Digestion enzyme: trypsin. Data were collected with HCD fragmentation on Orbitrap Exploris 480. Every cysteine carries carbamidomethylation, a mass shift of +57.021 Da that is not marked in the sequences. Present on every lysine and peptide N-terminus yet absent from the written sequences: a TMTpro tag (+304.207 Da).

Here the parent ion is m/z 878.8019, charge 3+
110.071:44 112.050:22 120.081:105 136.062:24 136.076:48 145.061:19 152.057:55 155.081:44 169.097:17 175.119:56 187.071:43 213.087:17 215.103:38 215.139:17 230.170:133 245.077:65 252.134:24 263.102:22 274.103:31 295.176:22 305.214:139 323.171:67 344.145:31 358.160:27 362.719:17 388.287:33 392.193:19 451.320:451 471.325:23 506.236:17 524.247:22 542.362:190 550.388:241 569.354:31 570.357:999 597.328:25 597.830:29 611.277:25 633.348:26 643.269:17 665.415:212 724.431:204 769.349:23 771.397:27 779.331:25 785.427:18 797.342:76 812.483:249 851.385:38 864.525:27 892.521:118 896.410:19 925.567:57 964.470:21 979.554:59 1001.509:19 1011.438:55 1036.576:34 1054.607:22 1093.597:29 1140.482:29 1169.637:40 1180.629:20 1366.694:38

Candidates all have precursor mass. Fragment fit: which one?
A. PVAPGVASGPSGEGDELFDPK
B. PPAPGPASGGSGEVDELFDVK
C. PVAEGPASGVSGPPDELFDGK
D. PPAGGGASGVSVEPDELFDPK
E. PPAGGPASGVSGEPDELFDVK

The peptide is PPAPGPASGGSGEVDELFDVK (B). Matches (b and y ions) = 1 for A, 15 for B, 2 for C, 2 for D and 8 for E.

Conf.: 99%
Peak annotations:
120.081: imm F
145.061: internal SG
155.081: internal PG
169.097: internal PA
187.071: internal GE
215.103: internal VD
245.077: internal DE
252.134: internal PGP
263.102: internal FD
274.103: internal SGE
305.214: intact tag
323.171: internal PAPG
344.145: internal EVD
358.160: internal DEL
451.320: y1
471.325: a2
542.362: a3
550.388: y2
570.357: b3
665.415: y3
724.431: b5
812.483: y4
864.525: a7
892.521: b7
925.567: y5
979.554: b8
1036.576: b9
1054.607: y6
1093.597: b10
1169.637: y7
1180.629: b11
1366.694: b13